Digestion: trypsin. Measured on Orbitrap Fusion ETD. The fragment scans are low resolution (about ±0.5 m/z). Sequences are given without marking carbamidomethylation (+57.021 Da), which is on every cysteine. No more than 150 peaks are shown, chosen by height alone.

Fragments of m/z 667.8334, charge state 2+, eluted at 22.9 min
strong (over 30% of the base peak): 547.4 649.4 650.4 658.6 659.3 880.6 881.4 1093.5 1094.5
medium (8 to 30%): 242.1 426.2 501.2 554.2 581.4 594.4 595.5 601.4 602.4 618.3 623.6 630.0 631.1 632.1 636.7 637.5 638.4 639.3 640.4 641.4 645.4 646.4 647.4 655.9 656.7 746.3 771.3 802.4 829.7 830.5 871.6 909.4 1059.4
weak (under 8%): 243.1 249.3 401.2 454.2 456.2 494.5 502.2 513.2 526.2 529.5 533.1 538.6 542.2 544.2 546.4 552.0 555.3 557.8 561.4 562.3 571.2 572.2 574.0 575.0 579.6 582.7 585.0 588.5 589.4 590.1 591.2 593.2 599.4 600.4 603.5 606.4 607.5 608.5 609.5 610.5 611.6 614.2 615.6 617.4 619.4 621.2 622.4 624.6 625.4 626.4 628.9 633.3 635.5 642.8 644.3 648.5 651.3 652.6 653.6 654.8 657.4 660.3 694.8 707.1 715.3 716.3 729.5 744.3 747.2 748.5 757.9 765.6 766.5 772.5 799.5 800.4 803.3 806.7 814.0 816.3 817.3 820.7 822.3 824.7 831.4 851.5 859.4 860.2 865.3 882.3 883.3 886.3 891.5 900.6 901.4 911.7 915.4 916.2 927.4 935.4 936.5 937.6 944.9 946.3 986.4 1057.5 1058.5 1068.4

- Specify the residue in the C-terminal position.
  K = lysine.

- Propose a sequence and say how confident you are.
  QLPSYSGTPQEK
Probability correct: 99%

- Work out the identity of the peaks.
  242.1 b2, 426.2 b4, 501.2 y4, 502.2 y4 13C, 547.4 y10(2+), 571.2 b5-18, 572.2 b5-17, 658.6 prec-18(2+), 659.3 y6, 660.3 y6 13C, 715.3 b7-18, 746.3 y7, 747.2 y7 13C, 817.3 b8-17, 909.4 y8, 1059.4 b10, 1093.5 y10, 1094.5 y10 13C

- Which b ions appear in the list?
  b2, b4 and b10.